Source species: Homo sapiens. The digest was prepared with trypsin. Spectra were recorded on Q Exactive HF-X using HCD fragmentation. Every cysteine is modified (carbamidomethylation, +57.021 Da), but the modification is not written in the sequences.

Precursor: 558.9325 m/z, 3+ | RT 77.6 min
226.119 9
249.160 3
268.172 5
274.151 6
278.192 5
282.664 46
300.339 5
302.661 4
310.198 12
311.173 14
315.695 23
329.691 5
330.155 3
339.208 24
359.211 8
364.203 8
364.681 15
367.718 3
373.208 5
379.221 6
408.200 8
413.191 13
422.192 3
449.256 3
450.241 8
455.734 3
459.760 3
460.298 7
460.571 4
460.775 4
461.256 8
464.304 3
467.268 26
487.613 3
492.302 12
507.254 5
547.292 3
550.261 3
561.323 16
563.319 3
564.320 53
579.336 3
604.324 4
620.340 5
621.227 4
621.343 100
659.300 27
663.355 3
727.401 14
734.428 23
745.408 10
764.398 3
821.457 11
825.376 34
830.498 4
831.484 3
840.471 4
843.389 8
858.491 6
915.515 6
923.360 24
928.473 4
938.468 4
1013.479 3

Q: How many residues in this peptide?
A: The peptide has 14 residues.

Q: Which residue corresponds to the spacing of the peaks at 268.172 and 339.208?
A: The distance between the peaks is 71.036, which fits the residue mass of alanine (A), 71.037.

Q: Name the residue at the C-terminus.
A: R, that is, arginine.

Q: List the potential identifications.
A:
1. R[+6.0201]FS[+79.9663]LS[+79.9663]PSLGPQASR[+6.0201] | firm

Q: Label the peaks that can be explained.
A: 621.343 [y6], 564.320 [y5], 282.664 [y5 2+], 659.300 [b5-H3PO4], 467.268 [y4], 923.360 [b7-H2O], 339.208 [y3], 734.428 [y7], 311.173 [y6 2+], 310.198 [b2], 492.302 [b4-H3PO4], 821.457 [y8], 226.119 [internal PQ], 450.241 [y4-NH3], 843.389 [b7-H3PO4], 379.221 [b3-H3PO4], 274.151 [y5-NH3 2+], 268.172 [y2], 507.254 [b9-H3PO4 2+], 302.661 [y6-NH3 2+], 449.256 [y4-H2O], 367.718 [y7 2+], 330.155 [b5-H3PO4 2+], 459.760 [y9 2+], 547.292 [y5-NH3]